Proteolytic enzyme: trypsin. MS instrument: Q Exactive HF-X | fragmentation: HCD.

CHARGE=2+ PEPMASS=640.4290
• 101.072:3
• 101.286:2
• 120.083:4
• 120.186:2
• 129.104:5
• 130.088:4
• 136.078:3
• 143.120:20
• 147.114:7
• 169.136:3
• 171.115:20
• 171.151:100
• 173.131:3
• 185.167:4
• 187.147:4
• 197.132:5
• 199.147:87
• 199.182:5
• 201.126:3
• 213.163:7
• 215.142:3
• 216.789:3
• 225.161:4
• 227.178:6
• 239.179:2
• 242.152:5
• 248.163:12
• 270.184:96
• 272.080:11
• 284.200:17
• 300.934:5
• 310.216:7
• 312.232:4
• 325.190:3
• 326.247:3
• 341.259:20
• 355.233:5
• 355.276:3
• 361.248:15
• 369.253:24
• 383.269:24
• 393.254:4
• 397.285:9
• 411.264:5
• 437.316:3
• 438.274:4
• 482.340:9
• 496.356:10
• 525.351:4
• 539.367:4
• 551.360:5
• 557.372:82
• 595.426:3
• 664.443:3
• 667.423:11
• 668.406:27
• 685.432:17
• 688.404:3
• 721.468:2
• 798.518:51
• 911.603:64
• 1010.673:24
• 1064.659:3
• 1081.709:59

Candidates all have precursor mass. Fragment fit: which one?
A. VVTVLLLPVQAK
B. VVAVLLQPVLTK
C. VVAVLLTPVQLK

(B)
The matched b and y ions number 3 for A, 14 for B and 11 for C.

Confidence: 0.99
Peak labels: 171.151 = a2, 270.184 = b3, 199.147 = b2, 557.372 = y5, 911.603 = y8, 1081.709 = y10, 798.518 = y7, 668.406 = y6-NH3, 1010.673 = y9, 369.253 = b4, 383.269 = VAVL internal, 341.259 = a4, 143.120 = VA-CO internal, 171.115 = VA internal, 284.200 = AVL internal, 685.432 = y6, 361.248 = y3, 248.163 = y2, 667.423 = y6-H2O, 482.340 = b5, 397.285 = AVLL internal, 310.216 = PVL internal, 147.114 = y1, 213.163 = VL internal, 227.178 = LL internal, 199.182 = LL-CO internal, 411.264 = PVLT internal, 242.152 = LQ internal, 197.132 = PV internal, 129.104 = y1-H2O, 187.147 = LT-CO internal, 438.274 = LQPV internal, 185.167 = VL-CO internal, 130.088 = y1-NH3, 539.367 = y5-H2O, 325.190 = QPV internal, 595.426 = b6, 169.136 = PV-CO internal, 101.072 = immonium Q, 215.142 = LT internal, 326.247 = VLL internal